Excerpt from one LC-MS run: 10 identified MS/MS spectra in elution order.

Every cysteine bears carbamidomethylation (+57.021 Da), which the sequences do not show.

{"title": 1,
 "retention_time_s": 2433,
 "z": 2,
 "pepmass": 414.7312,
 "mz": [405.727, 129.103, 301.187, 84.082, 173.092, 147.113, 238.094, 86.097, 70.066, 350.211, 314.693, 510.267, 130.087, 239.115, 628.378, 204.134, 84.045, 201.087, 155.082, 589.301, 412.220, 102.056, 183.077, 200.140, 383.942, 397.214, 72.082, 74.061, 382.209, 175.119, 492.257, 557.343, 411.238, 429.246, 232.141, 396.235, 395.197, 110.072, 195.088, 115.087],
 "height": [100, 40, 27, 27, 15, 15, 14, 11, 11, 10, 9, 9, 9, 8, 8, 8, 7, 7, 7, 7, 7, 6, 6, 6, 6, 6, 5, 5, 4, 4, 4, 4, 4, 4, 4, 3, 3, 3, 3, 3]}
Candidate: EAAKQPGK
Estimated confidence: 0.99
Also possible: nothing close
Chemical formula: C35H61N11O12; Bonds covered: 7 of 7; Measured neutral mass: 827.448 Da; Order not fixed by the main ion series: none
Assigned peaks: 147.113 is y1, 204.134 is y2, 301.187 is y3, 429.246 is y4, 557.343 is y5, 628.378 is y6, 314.693 is y6^2+, 350.211 is y7^2+, 201.087 is b2, 129.103 is y1-H2O, 130.087 is y1-NH3, 411.238 is y4-H2O, 412.220 is y4-NH3, 183.077 is b2-H2O, 382.209 is b4-H2O, 510.267 is b5-H2O, 102.056 is a1, 173.092 is a2, 405.727 is prec-H2O^2+, 155.082 is internal-PG, 200.140 is internal-AK, 70.066 is imm. P, 84.045 is imm. E-H2O, 84.082 is imm. K-NH3

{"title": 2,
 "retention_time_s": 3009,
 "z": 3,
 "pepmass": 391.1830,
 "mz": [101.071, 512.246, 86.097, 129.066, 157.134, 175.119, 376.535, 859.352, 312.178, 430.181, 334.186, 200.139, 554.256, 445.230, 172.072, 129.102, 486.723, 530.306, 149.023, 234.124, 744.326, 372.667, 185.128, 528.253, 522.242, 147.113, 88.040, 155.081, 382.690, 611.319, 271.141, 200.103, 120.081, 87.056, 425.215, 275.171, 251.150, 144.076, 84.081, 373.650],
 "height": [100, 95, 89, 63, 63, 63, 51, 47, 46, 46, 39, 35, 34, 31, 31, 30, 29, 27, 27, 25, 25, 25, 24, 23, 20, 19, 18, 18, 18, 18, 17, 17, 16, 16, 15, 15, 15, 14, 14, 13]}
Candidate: GAALDSETDHR
Estimated confidence: 0.99
Also possible: nothing close
Chemical formula: C46H74N16O20; Bonds covered: 7 of 10; Measured neutral mass: 1170.527 Da; Order not fixed by the main ion series: G1-A2, S6-E7, T8-D9
Assigned peaks: 175.119 is y1, 312.178 is y2, 528.253 is y4, 744.326 is y6, 372.667 is y6^2+, 859.352 is y7, 430.181 is y7^2+, 486.723 is y8^2+, 522.242 is y9^2+, 129.066 is b2, 200.103 is b3, 101.071 is a2, 157.134 is internal-AL-CO, 185.128 is internal-AL, 86.097 is imm. L/I, 88.040 is imm. D

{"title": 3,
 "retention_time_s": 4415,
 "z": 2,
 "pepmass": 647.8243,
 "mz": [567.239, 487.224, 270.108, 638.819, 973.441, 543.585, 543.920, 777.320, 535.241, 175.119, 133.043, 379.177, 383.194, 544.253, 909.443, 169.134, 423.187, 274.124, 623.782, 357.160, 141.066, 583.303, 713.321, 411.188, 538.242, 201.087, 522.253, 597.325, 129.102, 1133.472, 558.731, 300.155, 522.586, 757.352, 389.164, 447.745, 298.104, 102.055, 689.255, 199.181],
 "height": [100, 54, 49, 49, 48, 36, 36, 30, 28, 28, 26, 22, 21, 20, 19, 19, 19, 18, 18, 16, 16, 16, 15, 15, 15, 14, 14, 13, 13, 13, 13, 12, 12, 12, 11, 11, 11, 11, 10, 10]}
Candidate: EAAEYASEIRR
Estimated confidence: 0.90
Also possible: nothing close
Chemical formula: C54H87N17O20; Bonds covered: 4 of 10; Measured neutral mass: 1293.634 Da; Order not fixed by the main ion series: A3-E4, Y5-R10
Assigned peaks: 175.119 is y1, 447.745 is y7^2+, 583.303 is y10^2+, 201.087 is b2, 102.055 is a1, 638.819 is prec-H2O^2+

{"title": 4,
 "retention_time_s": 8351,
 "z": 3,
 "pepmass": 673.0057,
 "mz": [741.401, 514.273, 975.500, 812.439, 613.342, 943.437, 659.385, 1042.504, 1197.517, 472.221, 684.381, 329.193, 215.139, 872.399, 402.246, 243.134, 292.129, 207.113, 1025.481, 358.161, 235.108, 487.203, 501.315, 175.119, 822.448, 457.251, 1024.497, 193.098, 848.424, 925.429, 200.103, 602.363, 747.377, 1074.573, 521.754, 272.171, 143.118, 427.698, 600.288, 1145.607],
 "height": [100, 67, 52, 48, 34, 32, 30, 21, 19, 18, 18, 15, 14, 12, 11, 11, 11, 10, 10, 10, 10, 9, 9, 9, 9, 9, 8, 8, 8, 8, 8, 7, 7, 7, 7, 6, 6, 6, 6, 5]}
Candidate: IEDELGSQAVYAGAVGQGPR
Estimated confidence: 0.99
Also possible: nothing close
Chemical formula: C86H137N25O31; Bonds covered: 16 of 19; Measured neutral mass: 2015.995 Da; Order not fixed by the main ion series: I1-E2, G6-Q8
Assigned peaks: 175.119 is y1, 272.171 is y2, 329.193 is y3, 457.251 is y4, 514.273 is y5, 613.342 is y6, 684.381 is y7, 741.401 is y8, 812.439 is y9, 975.500 is y10, 1074.573 is y11, 1145.607 is y12, 243.134 is b2, 358.161 is b3, 487.203 is b4, 600.288 is b5, 872.399 is b8, 943.437 is b9, 1042.504 is b10, 925.429 is b9-H2O, 1024.497 is b10-H2O, 1025.481 is b10-NH3, 215.139 is a2, 200.103 is internal-QA, 207.113 is internal-YA-CO, 235.108 is internal-YA, 292.129 is internal-YAG
Apparently also in the isolation window: LTNRFDYDGDYGTVLNR (3+), giving 402.246 is y3, 501.315 is y4, 602.363 is y5, 659.385 is y6, 747.377 is b6, 822.448 is y7, 1197.517 is b10

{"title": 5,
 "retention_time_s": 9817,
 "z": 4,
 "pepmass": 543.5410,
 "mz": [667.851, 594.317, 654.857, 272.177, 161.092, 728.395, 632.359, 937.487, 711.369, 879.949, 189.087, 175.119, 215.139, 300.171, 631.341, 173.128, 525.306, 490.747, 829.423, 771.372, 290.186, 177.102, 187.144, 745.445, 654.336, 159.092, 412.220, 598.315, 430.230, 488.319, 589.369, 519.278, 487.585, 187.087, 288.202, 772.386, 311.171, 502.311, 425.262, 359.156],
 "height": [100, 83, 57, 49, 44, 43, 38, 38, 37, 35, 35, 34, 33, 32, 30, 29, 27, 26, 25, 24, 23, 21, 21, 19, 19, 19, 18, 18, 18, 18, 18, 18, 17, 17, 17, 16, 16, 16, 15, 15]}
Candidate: LWITNEIIHNPSVNDHLR
Estimated confidence: 0.90
Also possible: nothing close
Chemical formula: C97H151N29O28; Bonds covered: 8 of 17; Measured neutral mass: 2170.135 Da; Order not fixed by the main ion series: L1-W2, N5-N10, P11-V13, N14-D15
Assigned peaks: 175.119 is y1, 288.202 is y2, 425.262 is y3, 654.336 is y5, 937.487 is y8, 829.423 is y14^2+, 879.949 is y15^2+, 300.171 is b2, 272.177 is a2, 159.092 is imm. W

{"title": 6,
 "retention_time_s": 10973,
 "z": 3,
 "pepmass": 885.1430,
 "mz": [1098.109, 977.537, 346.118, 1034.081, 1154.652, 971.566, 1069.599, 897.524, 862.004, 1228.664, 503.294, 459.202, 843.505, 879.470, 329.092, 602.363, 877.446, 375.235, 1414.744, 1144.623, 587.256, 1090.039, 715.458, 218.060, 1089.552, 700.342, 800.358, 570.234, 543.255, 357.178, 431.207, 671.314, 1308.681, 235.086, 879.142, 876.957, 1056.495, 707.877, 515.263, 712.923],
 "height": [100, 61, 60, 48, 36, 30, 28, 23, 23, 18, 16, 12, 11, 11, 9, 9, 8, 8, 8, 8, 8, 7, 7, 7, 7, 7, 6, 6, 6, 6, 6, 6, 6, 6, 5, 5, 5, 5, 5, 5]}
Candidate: CGQLGALCAGQIVTQLGARPQVSLR
Estimated confidence: 0.90
Also possible: nothing close
Chemical formula: C111H193N37O34S2; Bonds covered: 11 of 24; Measured neutral mass: 2652.407 Da; Order not fixed by the main ion series: C1-G2, G10-I12, V13-P20, Q21-V22, S23-R25
Assigned peaks: 375.235 is y3, 602.363 is y5, 712.923 is y13^2+, 862.004 is y16^2+, 897.524 is y17^2+, 977.537 is y18^2+, 1034.081 is y19^2+, 1069.599 is y20^2+, 1098.109 is y21^2+, 1154.652 is y22^2+, 218.060 is b2, 346.118 is b3, 459.202 is b4, 587.256 is b6, 700.342 is b7, 329.092 is b3-NH3, 570.234 is b6-NH3, 431.207 is a4, 879.142 is prec-H2O^3+, 879.470 is prec-NH3^3+
Apparently also in the isolation window: LGGEWQEGAQLVQSIR (2+), giving 357.178 is b4, 503.294 is y4, 543.255 is b5, 671.314 is b6, 800.358 is b7, 843.505 is y7, 971.566 is y9, 1228.664 is y11, 1414.744 is y12

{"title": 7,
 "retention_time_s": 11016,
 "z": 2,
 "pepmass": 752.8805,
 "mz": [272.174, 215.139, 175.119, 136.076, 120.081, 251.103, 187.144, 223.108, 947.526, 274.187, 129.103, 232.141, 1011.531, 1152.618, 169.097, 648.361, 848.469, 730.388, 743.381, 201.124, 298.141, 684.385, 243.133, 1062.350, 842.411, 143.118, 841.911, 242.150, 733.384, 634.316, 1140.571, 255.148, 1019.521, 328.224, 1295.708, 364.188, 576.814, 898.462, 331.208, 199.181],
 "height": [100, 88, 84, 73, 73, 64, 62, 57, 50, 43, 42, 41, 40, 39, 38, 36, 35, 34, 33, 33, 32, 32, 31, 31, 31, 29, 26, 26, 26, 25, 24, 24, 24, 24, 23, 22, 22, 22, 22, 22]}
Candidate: SYLEYAM(+15.99)SVIVGR selected as M+1
Estimated confidence: 0.90
Also possible: nothing close
Chemical formula: C67H106N16O21S; Bonds covered: 7 of 12; Measured neutral mass: 1503.746 Da (M+1 peak); Order not fixed by the main ion series: S1-Y2, A6-I10
Assigned peaks: 175.119 is y1, 232.141 is y2, 331.208 is y3, 848.469 is y8, 1011.531 is y9, 1140.571 is y10, 251.103 is b2, 364.188 is b3, 947.526 is y9-CH4SO, 223.108 is a2, 743.381 is prec-H2O^2+, 136.076 is imm. Y

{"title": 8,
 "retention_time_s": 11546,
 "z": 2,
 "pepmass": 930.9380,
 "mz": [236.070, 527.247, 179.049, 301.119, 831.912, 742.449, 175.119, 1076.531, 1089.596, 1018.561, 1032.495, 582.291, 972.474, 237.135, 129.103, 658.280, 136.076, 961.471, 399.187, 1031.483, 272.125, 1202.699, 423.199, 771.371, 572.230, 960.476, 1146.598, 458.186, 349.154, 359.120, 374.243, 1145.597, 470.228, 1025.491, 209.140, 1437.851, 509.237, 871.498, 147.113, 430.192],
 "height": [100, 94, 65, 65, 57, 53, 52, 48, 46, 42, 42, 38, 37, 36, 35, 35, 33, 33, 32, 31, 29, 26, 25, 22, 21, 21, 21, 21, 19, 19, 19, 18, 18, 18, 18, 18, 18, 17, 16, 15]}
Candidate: DADGVNPVTGVATLDSLGC
Estimated confidence: 0.90
Also possible: nothing close
Chemical formula: C76H125N21O31S; Bonds covered: 7 of 18; Measured neutral mass: 1859.861 Da; Order not fixed by the main ion series: D1-G4, P7-V11, A12-S16
Assigned peaks: 179.049 is y1, 236.070 is y2, 349.154 is y3, 359.120 is b4, 458.186 is b5, 572.230 is b6, 1025.491 is b11, 430.192 is a5

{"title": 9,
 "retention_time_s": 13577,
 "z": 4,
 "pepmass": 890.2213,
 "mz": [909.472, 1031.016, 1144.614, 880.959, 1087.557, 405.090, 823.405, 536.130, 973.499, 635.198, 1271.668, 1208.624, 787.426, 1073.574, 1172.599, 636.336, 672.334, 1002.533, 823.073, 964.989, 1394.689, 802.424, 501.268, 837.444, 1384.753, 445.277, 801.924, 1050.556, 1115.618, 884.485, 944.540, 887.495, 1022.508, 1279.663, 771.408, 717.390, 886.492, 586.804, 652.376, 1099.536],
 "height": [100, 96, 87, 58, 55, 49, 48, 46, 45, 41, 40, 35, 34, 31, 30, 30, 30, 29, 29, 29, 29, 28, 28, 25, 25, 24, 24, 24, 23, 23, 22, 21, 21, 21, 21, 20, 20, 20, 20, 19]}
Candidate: ATGSAITDKPMVVLIDQGSASASEILSGALQENKR
Estimated confidence: 0.90
Also possible: nothing close
Chemical formula: C150H257N43O54S; Bonds covered: 12 of 34; Measured neutral mass: 3556.856 Da; Order not fixed by the main ion series: A1-I6, T7-V12, S21-I25, S27-R35
Assigned peaks: 1002.533 is y9, 1115.618 is y10, 801.924 is y15^2+, 837.444 is y16^2+, 880.959 is y17^2+, 909.472 is y18^2+, 973.499 is y19^2+, 1031.016 is y20^2+, 1087.557 is y21^2+, 501.268 is b6, 1172.599 is b12, 586.804 is b12^2+, 1271.668 is b13, 636.336 is b13^2+, 1384.753 is b14, 964.989 is y19-NH3^2+, 1022.508 is y20-NH3^2+, 802.424 is y15^2+ isotope

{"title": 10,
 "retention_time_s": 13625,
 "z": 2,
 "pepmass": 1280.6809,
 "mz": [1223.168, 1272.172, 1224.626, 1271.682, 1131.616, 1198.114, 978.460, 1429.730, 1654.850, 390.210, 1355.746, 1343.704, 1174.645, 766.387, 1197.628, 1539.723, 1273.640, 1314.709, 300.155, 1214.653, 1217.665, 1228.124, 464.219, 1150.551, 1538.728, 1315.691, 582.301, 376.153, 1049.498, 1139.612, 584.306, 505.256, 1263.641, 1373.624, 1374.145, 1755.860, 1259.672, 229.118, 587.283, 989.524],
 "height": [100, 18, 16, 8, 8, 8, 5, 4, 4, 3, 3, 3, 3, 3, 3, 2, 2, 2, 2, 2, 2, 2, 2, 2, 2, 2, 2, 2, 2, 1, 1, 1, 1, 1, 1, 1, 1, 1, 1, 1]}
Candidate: DPAPVLPLREEPDLLSWLEASGR
Estimated confidence: 0.90
Also possible: nothing close
Chemical formula: C115H182N30O36; Bonds covered: 6 of 22; Measured neutral mass: 2559.347 Da; Order not fixed by the main ion series: A3-E11, L14-E19, A20-R23
Assigned peaks: 390.210 is y4, 1131.616 is y10, 1343.704 is y12, 1174.645 is y21^2+, 1223.168 is y22^2+, 1217.665 is b11, 1314.709 is b12, 1429.730 is b13, 1214.653 is y22-NH3^2+, 1271.682 is prec-H2O^2+, 1272.172 is prec-NH3^2+, 229.118 is internal-DL

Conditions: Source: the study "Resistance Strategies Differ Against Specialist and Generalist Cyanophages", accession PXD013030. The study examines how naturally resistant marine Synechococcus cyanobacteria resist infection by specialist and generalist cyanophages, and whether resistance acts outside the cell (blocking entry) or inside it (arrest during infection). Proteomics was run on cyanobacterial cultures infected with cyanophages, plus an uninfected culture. The sample: organism: Synechococcus; treatment: cyanophage infection. The proteins underwent trypsin digestion. How were the spectra acquired? On Q Exactive, using HCD.